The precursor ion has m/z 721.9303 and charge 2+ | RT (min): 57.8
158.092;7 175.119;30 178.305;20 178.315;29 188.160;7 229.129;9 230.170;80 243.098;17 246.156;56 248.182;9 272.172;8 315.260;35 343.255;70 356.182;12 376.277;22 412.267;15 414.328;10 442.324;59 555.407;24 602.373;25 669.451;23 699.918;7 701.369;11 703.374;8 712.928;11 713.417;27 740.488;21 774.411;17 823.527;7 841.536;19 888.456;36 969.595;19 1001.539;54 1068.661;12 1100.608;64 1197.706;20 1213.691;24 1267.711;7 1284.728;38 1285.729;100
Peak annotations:
175.12  y1
246.16  y2
703.37  y6
774.41  y7
888.46  y8
1001.54  y9
1100.61  y10
343.26  b1
442.32  b2
555.41  b3
669.45  b4
740.49  b5
841.54  b6
969.60  b7
1068.66  b8
1197.71  b9
158.09  y1-NH3
229.13  y2-NH3
823.53  b6-H2O
315.26  a1
414.33  a2
712.93  parent-H2O 2+
713.42  parent-NH3 2+
230.17  cleaved tag
Best hit: (tmt)-LVINATQVEAR
Estimated confidence: very high
PTMs: a TMT 6/10/11-plex tag on the N-terminus
Formula: C60[13C]4H112N17[15N]O19
Calculated monoisotopic mass: 1441.8456 Da
Intensity explained: 67%
Cleavages seen: 10 of 10
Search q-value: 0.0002
Organism: Arabidopsis thaliana
Order not fixed by the main ion series: none

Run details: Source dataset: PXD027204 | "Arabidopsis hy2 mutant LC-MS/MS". Source organism: Arabidopsis thaliana. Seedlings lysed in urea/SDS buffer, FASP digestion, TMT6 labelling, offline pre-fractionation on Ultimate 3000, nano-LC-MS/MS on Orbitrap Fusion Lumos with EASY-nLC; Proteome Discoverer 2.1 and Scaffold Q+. Sample conditions: strain: Col-4; material: seedlings; genotype: wild type; medium: half-strength Murashige and Skoog, 1% sucrose, agar; fraction: 5. The digest was prepared with trypsin. Spectra were acquired by HCD fragmentation; the instrument was Orbitrap Fusion Lumos.